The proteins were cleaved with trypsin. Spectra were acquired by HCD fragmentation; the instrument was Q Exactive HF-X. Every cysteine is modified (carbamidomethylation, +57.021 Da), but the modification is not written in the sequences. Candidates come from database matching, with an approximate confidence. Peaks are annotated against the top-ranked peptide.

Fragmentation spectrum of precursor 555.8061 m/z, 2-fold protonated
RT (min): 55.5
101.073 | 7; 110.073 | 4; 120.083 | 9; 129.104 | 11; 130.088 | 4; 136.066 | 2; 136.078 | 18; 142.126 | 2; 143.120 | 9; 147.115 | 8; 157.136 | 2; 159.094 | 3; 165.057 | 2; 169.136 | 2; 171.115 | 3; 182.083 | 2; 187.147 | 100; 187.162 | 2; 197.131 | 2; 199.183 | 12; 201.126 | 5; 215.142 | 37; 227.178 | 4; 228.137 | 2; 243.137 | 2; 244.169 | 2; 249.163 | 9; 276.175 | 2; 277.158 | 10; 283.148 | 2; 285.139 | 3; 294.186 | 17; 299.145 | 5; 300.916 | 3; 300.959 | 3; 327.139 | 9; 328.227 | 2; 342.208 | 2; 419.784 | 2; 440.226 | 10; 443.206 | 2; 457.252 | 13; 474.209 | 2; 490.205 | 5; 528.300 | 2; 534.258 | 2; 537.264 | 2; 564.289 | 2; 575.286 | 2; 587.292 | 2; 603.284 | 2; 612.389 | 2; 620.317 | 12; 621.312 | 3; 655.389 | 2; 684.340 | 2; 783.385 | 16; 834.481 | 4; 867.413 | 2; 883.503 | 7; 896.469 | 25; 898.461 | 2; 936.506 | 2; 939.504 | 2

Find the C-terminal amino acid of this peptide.
Lysine, symbol K.

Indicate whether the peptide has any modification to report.
Negative.

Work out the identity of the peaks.
F immonium at 120.08, y1-H2O at 129.10, y1-NH3 at 130.09, Y immonium at 136.08, y1 at 147.12, a2 at 187.15, b2-H2O at 197.13, internal-LL-CO at 199.18, b2 at 215.14, internal-LL at 227.18, y2-H2O at 276.18, y2-NH3 at 277.16, y2 at 294.19, internal-YY-CO at 299.15, internal-YY at 327.14, b3 at 328.23, y3-NH3 at 440.23, y3 at 457.25, internal-YYF at 474.21, internal-YYY at 490.21, y4-NH3 at 603.28, y4 at 620.32, y5 at 783.39, y6 at 896.47

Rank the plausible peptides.
TLLYYYFK
Estimated probability: 99%